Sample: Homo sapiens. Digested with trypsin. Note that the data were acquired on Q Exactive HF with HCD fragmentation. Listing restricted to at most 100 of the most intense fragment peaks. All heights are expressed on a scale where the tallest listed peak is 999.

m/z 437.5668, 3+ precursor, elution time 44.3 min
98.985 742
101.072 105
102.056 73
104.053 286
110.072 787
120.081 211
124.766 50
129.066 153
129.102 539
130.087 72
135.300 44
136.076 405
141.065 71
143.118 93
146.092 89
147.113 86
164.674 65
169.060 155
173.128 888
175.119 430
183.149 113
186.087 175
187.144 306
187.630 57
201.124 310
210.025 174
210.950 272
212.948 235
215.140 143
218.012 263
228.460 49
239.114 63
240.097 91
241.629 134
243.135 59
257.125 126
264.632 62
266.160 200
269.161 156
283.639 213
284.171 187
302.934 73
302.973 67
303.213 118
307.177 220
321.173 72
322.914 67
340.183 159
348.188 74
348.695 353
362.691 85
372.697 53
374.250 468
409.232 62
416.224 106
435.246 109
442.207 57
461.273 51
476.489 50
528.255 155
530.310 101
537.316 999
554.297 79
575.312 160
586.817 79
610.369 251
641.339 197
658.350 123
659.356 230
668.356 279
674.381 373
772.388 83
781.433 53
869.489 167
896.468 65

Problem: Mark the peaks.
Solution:
- y1 +K, 147.11
- y2 +H, 284.17
- y4 +FV, 530.31
- y5 +E, 659.36
- y7 +PL, 869.49
- y7++, 435.25
- b2 +GQ, 186.09
- b4 +QQ, 442.21
- y1-H2O, 129.10
- y1-NH3, 130.09
- y2-H2O, 266.16
- y5-H2O, 641.34
- y5-H2O++, 321.17
- y9-H2O++, 554.30
- b2-NH3, 169.06
- imm. Q, 101.07
- imm. E, 102.06
- imm. H, 110.07
- imm. F, 120.08

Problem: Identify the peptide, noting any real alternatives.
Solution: GQQQPLEFVHK (prob. 0.99)

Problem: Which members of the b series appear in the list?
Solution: b2 and b4.

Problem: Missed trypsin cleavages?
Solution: Zero.

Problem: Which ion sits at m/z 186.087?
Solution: That's b2 at m/z 186.087, in other words the first 2 residues (GQ), charge 1+.

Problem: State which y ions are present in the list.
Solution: y1, y2, y4, y5 and y7.